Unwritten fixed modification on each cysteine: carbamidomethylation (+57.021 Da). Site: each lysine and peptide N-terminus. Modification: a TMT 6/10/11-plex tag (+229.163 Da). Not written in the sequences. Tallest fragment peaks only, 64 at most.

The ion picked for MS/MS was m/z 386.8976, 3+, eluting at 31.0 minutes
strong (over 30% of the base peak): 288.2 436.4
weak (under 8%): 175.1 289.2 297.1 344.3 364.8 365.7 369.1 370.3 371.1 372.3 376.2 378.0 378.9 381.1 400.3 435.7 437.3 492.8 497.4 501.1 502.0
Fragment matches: y2 = 288.2 | b5++ = 436.4
Peptide candidates:
1. RQLEDIR - probable
Calculated mass: 1157.6720 Da; Precursor error: -0.9 ppm; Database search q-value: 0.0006; Neutral mass: 1157.671 Da; Order not shown by the fragments: R1-D5, I6-R7

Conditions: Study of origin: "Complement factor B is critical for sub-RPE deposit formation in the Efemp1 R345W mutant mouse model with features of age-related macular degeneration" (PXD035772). The specimen is from Mus musculus. Whole eyes minus lens; reduction, alkylation, ethanol-chloroform precipitation, trypsin digestion, TMT11 labelling, pooled, high-pH reversed-phase fractionation into 12 fractions, SPS-MS3 on Orbitrap Fusion Lumos. Cleaved with trypsin. Instrument: Orbitrap Fusion Lumos, CID. Fragment m/z values are accurate only to about 0.5.